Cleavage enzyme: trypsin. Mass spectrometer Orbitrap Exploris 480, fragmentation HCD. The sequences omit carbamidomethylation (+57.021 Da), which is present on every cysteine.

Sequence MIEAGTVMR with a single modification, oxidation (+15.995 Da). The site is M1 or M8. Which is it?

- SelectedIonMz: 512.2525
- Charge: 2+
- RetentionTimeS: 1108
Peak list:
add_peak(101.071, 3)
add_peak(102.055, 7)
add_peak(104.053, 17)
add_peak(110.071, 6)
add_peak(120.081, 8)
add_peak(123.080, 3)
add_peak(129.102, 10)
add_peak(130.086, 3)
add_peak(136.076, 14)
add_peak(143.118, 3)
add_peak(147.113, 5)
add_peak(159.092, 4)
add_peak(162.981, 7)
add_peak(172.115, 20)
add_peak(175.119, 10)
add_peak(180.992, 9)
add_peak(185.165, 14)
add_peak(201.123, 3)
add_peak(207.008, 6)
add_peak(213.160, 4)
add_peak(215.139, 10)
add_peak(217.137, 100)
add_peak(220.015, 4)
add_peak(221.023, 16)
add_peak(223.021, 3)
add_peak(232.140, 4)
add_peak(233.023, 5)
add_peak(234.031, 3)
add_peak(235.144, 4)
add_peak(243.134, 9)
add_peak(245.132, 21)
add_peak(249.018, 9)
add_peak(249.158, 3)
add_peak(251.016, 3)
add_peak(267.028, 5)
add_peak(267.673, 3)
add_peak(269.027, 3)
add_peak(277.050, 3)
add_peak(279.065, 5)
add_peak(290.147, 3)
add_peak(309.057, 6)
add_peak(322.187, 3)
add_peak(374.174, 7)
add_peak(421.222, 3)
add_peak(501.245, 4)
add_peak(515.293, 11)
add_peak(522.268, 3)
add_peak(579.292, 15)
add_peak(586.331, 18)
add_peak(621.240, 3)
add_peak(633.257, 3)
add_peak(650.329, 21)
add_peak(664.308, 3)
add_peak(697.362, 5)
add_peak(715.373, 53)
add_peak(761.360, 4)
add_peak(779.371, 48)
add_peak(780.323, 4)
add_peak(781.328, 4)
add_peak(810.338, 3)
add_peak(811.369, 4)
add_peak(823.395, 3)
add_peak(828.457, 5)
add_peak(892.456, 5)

Localization to M8 is in line with y5 at 579.292, y6 at 650.329 and y7 at 779.371; localization to M1 is not. Result: site M8, MIEAGTVM[+15.9949]R.

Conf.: 0.99
Fragment annotation:
175.119: y1
421.222: y3
522.268: y4
579.292: y5
290.147: y5++
650.329: y6
779.371: y7
892.456: y8
245.132: b2
374.174: b3
515.293: y5-CH4SO
586.331: y6-CH4SO
715.373: y7-CH4SO
761.360: y7-H2O
828.457: y8-CH4SO
217.137: a2
201.123: int(TV)
215.139: int(IE-CO)
243.134: int(IE)
102.055: Imm-E
104.053: Imm-M